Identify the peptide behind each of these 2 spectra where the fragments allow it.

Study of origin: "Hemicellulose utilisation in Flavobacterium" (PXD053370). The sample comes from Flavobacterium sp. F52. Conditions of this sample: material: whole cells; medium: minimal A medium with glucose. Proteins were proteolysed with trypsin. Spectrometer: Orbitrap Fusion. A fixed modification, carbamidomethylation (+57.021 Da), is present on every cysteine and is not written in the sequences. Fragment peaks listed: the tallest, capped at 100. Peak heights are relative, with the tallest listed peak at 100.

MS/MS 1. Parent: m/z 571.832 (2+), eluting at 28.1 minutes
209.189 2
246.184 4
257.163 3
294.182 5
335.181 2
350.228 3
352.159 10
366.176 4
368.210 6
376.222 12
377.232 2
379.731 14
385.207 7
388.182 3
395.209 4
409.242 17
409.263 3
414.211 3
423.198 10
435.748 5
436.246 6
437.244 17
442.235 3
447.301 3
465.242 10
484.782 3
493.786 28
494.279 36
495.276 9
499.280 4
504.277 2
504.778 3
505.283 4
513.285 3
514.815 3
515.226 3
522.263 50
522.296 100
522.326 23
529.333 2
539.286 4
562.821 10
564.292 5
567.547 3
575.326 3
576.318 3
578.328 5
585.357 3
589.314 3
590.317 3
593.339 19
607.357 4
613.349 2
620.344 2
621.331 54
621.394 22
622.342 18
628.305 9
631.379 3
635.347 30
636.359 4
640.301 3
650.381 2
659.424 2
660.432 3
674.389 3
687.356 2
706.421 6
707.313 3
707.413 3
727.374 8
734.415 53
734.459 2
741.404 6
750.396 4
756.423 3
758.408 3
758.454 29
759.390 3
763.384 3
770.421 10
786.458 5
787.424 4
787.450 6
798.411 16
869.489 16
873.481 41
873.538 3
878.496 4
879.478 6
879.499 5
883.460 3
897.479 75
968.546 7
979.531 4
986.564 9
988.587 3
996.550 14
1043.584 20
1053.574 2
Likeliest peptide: QIHIELYVK
Conf.: 0.60
Other candidates: another sequence or form 0.40
Observed mass: 1141.649 Da
Fragment annotation: 897.479 is b7, 621.331 is b5, 734.415 is b6, 522.326 is y4, 593.339 is a5, 409.242 is y3, 869.489 is a7, 996.550 is b8, 376.222 is int(LYV), 562.821 is prec-18^2+, 968.546 is a8, 706.421 is a6, 879.478 is b7-18, 979.531 is b8-17, 246.184 is y2, 499.280 is y8-17^2+

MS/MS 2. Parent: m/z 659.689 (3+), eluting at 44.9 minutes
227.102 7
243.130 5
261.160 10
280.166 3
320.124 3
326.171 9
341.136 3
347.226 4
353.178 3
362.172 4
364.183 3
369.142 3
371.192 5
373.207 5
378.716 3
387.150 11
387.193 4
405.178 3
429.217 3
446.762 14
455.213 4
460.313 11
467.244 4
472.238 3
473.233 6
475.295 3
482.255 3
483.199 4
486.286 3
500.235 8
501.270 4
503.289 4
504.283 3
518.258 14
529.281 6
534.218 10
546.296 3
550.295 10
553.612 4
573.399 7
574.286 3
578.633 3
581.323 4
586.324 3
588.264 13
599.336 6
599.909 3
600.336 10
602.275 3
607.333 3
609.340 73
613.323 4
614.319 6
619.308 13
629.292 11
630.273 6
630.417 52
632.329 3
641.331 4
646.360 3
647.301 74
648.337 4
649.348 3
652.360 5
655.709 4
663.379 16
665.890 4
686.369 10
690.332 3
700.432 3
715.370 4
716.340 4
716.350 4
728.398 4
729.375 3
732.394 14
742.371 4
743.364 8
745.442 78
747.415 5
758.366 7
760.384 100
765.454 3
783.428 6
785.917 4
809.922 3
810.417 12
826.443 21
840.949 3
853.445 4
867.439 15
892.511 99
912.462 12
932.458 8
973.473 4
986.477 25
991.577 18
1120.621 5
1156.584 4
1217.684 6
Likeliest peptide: LFEQEIPEVFDGLITVK
Conf.: 0.70
Other candidates: LFEQEIPEVFDGLISIK 0.20
The evidence is split between these peptides.
Observed mass: 1976.045 Da
Fragment annotation (first sequence): 760.384 is b6, 892.511 is y8, 745.442 is y7, 647.301 is b5, 609.340 is y11^2+, 630.417 is y6, 986.477 is b8, 991.577 is y9, 732.394 is a6, 518.258 is b4, 446.762 is y8^2+, 619.308 is a5, 588.264 is int(PEVFD), 387.150 is int(EQE), 460.313 is y4, 629.292 is b5-18, 600.336 is y11-18^2+, 261.160 is b2, 534.218 is int(FEQE), 326.171 is int(PEV), 500.235 is int(EQEI), 743.364 is b6-17, 573.399 is y5, 227.102 is int(PE), 1217.684 is y11, 630.273 is b5-17, 1120.621 is y10, 371.192 is int(QEI), 362.172 is int(VFD), 742.371 is b6-18, 347.226 is y3, 665.890 is y12^2+, 785.917 is y14-17^2+, 405.178 is int(FEQ), 320.124 is int(FDG), 353.178 is int(QEI-18), 369.142 is int(EQE-18)